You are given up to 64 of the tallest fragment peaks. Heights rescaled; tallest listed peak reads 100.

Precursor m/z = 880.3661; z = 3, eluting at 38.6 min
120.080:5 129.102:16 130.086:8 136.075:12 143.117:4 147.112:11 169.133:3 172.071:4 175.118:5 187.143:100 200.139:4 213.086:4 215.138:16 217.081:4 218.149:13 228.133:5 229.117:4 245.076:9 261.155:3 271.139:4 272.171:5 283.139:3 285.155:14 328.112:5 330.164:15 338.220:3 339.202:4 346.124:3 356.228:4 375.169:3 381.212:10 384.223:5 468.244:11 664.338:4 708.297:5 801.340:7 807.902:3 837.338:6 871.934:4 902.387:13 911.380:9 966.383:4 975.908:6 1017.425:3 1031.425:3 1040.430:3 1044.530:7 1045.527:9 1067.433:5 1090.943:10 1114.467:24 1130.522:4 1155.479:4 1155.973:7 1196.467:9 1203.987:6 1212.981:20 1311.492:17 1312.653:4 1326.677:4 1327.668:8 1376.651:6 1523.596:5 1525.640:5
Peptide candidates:
* TLDETEEGYRSEDPDTSMDSYAK, probability 99%
Mods: none
Calculated monoisotopic mass: 2638.0865 Da
Precursor mass error: -3.8 ppm
Matched intensity: 63%
Bond coverage: 13 of 22
From protein: Carnitine O-palmitoyltransferase 1, liver isoform (CPT1A, P50416)
Protein positions: 419-441
Observed mass: 2638.076 Da
Annotation:
y1-H2O: 129.102
y1-NH3: 130.086
imm. Y: 136.075
y1: 147.112
a2: 187.143
y2-H2O: 200.139
internal DP: 213.086
b2: 215.138
internal SE: 217.081
y2: 218.149
internal LD: 229.117
internal DE: 245.076
internal DPD: 328.112
b3: 330.164
internal DET: 346.124
y3: 381.212
y4: 468.244
y7: 801.340
y8: 902.387
y16++: 911.380
y17++: 975.908
y18-H2O++: 1031.425
y18++: 1040.430
y19++: 1090.943
y10: 1114.467
y21++: 1212.981

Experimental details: The origin of the sample is Homo sapiens. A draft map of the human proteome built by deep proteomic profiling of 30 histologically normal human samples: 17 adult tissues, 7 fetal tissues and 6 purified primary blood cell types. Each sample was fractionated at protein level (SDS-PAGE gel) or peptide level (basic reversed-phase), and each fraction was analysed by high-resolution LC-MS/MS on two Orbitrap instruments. Recorded for this sample: clinical group: histologically normal; time: fetal; material: liver; extract: basic reversed-phase peptide fractionation; method: basic reversed-phase fractionation, LTQ Orbitrap Elite; fraction: 01. How were the ions fragmented? By HCD.